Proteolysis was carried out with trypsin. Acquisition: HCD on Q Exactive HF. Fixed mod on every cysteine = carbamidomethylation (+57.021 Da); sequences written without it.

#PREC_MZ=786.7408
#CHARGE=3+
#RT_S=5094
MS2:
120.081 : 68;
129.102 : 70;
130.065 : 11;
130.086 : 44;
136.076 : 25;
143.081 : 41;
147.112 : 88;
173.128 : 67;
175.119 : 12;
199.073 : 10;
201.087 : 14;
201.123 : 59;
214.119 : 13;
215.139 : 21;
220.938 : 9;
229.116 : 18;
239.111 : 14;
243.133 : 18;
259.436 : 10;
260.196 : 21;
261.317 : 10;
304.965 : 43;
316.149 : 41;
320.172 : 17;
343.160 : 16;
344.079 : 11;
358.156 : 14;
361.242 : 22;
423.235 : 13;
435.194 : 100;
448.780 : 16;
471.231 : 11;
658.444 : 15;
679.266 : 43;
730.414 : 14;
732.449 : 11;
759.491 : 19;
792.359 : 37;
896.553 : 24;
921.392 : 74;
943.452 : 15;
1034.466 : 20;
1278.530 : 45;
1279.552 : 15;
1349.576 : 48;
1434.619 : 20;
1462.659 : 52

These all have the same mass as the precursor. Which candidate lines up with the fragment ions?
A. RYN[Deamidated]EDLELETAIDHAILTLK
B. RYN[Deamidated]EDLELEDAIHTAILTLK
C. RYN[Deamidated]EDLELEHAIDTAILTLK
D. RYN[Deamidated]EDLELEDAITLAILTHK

B

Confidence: secure
Labelled peaks: y1 at 147.11, y2 at 260.20, y3 at 361.24, y6 at 658.44, y7 at 759.49, y8 at 896.55, y8^2 at 448.78, b2 at 320.17, b3 at 435.19, b5 at 679.27, b6 at 792.36, b7 at 921.39, b8 at 1034.47, b10 at 1278.53, b11 at 1349.58, b12 at 1462.66, y1-18 at 129.10, y1-17 at 130.09, internal DL-28 at 201.12, internal LT at 215.14, internal DL at 229.12, internal HT at 239.11, internal LE at 243.13, internal EDL at 358.16, internal AIHT at 423.24, Imm-Y at 136.08